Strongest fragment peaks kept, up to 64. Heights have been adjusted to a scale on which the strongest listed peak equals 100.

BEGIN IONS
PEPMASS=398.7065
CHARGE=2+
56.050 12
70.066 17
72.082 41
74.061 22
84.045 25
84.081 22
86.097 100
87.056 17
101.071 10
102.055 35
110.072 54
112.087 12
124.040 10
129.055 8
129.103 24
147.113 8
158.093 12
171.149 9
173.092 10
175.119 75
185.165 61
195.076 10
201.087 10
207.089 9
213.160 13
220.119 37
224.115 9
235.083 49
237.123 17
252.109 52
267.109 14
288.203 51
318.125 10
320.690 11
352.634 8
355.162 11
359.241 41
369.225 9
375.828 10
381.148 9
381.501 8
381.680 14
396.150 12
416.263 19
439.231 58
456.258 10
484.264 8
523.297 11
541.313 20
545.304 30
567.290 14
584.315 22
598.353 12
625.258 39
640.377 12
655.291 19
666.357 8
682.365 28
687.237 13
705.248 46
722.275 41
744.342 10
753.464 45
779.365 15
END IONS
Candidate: NHEGAIR (very strong, 99%)
PTMs: none | Molecular formula: C32H53N13O11 | Calculated monoisotopic mass: 795.3987 Da | Error: -0.4 ppm | Matched intensity: 42% | Taxon: Enterobacter cloacae | Cleavage: one end was not made by the enzyme | Stretches of unproven order: none
Fragment annotation: 175.12 is y1 +R, 288.20 is y2 +I, 359.24 is y3 +A, 416.26 is y4 +G, 545.30 is y5 +E, 682.37 is y6 +H, 252.11 is b2 +NH, 381.15 is b3 +E, 158.09 is y1-NH3, 235.08 is b2-NH3, 87.06 is a1, 224.12 is a2, 84.05 is immonium E-H2O, 86.10 is immonium L/I, 102.06 is immonium E, 110.07 is immonium H, 112.09 is immonium R-NH3

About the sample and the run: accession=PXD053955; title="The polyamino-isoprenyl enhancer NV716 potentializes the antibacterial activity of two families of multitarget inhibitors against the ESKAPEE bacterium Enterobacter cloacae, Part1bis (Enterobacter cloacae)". Sample from Enterobacter cloacae. The study tests whether the membrane-permeabilizing enhancer NV716 lets oxadiazolone (OX) and cyclipostin/cyclophostin (CyC) inhibitors act on Enterobacter cloacae. It identifies their protein targets by click-chemistry activity-based protein profiling. Cultures were treated with alkyne probes iBPyneOX or CyC32yne plus NV716, or DMSO plus NV716 as the control. Biotin-clicked proteins were enriched on streptavidin and compared by label-free quantification. The peptides come from proteins digested with trypsin. Source instrument: Q Exactive Plus. These are deconvoluted peaks, so an ion of higher charge, the precursor included, can appear at its 1+ m/z.